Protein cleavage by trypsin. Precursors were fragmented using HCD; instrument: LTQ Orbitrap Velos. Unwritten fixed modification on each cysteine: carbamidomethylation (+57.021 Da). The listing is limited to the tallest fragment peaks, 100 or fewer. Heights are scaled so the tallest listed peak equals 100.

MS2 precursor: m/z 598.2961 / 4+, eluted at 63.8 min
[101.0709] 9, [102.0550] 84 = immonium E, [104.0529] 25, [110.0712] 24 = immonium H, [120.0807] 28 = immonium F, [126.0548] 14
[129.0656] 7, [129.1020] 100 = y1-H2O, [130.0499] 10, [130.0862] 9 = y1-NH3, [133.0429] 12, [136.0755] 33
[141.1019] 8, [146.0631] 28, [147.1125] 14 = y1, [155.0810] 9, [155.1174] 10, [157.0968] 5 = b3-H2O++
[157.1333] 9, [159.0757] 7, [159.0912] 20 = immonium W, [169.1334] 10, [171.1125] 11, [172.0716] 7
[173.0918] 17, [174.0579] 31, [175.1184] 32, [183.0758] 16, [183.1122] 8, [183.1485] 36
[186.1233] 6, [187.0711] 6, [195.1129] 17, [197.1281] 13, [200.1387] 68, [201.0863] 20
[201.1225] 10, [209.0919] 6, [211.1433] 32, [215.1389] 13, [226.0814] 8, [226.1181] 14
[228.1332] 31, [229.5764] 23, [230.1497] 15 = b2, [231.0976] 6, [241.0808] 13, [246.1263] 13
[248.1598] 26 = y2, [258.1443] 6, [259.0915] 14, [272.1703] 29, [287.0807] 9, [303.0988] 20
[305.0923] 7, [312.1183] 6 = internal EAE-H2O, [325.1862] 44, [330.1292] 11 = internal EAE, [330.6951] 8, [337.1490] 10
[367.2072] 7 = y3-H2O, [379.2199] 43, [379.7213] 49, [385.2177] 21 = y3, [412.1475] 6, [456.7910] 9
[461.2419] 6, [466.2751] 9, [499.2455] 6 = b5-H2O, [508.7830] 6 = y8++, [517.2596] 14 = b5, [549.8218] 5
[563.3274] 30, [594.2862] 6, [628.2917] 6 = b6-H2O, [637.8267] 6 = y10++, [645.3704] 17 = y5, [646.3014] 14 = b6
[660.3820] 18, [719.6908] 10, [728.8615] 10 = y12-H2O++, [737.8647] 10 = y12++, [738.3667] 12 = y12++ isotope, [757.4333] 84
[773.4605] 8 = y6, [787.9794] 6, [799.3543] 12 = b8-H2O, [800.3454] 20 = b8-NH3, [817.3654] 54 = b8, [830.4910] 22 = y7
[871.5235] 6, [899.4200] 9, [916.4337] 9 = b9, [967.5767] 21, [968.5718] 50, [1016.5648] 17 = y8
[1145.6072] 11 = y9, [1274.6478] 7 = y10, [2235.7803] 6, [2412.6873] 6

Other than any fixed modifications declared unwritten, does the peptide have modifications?
No modification to report.

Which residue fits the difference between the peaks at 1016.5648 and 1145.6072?
Spacing 129.0424 -> glutamate (E), residue mass 129.0426.

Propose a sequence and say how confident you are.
{"KTTGEENGVEAEEWGKFLHTK": "99%"}

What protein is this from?
Dynamin-1-like protein (DNM1L, O00429), residues 77 to 97.

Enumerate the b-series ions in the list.
b2, b5, b6, b8 and b9.